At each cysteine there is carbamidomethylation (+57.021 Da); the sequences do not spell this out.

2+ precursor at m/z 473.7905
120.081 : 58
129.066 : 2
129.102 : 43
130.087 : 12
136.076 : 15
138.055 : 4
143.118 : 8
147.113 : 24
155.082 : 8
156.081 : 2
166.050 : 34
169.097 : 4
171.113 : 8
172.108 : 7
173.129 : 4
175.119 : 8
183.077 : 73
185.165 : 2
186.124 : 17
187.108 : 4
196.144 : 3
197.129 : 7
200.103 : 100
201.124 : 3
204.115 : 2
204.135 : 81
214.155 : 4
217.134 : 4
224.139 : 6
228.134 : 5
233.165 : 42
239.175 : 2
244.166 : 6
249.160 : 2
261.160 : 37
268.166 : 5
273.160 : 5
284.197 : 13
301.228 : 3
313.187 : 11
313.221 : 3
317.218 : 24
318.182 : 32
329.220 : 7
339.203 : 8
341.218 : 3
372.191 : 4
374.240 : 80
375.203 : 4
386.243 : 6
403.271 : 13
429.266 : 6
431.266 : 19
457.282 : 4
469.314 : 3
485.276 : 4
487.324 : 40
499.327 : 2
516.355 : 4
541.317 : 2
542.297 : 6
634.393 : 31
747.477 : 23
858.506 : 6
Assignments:
mz,ion
147.11,y(1) +K
204.14,y(2) +G
317.22,y(3) +L
374.24,y(4) +G
487.32,y(5) +I
244.17,y(5)(2+)
634.39,y(6) +F
747.48,y(7) +L
200.10,b(2) +AQ
313.19,b(3) +L
129.10,y(1)-18
130.09,y(1)-17
186.12,y(2)-18
187.11,y(2)-17
858.51,y(8)-17
183.08,b(2)-17
172.11,a(2)
143.12,int. IG-28
171.11,int. IG
228.13,int. GLG
233.17,int. LF-28
261.16,int. LF
284.20,int. IGL
318.18,int. FIG
341.22,int. IGLG
431.27,int. LFIG
120.08,immonium F
Call: AQLFIGLGK
Assignment confidence: 0.99
Mods: none | Chemical formula: C45H75N11O11 | Calculated monoisotopic mass: 945.5648 Da | Explained intensity: 80% | Bond coverage: 7 of 8 | Protein match: Probable cytosol aminopeptidase (pepA, Q73QZ3) | Protein's organism: Treponema denticola | Order taken from the database: A1-Q2

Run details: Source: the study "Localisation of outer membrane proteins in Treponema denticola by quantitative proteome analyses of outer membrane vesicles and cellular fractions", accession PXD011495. Sample organism: Treponema denticola ATCC 35405. Protein cleavage by trypsin. The measurements used Q Exactive as the mass spectrometer and HCD for fragmentation.